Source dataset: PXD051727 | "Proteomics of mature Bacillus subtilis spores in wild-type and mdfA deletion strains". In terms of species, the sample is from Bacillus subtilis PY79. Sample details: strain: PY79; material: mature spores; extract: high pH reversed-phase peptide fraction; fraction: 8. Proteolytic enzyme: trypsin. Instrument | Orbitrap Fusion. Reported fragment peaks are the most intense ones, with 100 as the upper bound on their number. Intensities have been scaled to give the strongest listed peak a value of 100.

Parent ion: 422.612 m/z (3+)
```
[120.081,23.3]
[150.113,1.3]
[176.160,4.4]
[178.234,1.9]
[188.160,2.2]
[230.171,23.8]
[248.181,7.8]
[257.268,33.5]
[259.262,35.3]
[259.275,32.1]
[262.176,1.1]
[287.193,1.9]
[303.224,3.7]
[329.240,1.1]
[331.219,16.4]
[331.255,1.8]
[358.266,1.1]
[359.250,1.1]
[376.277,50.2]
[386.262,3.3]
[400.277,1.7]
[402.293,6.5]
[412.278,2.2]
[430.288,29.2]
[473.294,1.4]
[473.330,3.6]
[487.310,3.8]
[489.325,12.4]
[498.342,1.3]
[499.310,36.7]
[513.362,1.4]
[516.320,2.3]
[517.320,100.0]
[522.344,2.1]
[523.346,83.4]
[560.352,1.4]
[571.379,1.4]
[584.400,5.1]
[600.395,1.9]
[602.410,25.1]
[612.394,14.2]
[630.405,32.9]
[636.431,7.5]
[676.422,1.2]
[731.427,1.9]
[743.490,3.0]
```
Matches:
- [+229.1629]-TVSLIFK[+229.1629] (99%)
PTMs: a TMT 6/10/11-plex tag on the N-terminus and a TMT 6/10/11-plex tag on K7
Monoisotopic mass: 1264.8161 Da
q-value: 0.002
Protein: Probable inactive metalloprotease YmfF (ymfF, O31764)
Observed mass: 1264.814 Da
Identified fragments: 376.277 y1; 523.346 y2; 262.176 y2(2+); 636.431 y3; 331.219 b1; 430.288 b2; 517.320 b3; 630.405 b4; 743.490 b5; 358.266 y1-H2O; 359.250 y1-NH3; 412.278 b2-H2O; 499.310 b3-H2O; 612.394 b4-H2O; 303.224 a1; 402.293 a2; 489.325 a3; 602.410 a4; 120.081 Imm-F; 230.171 cleaved tag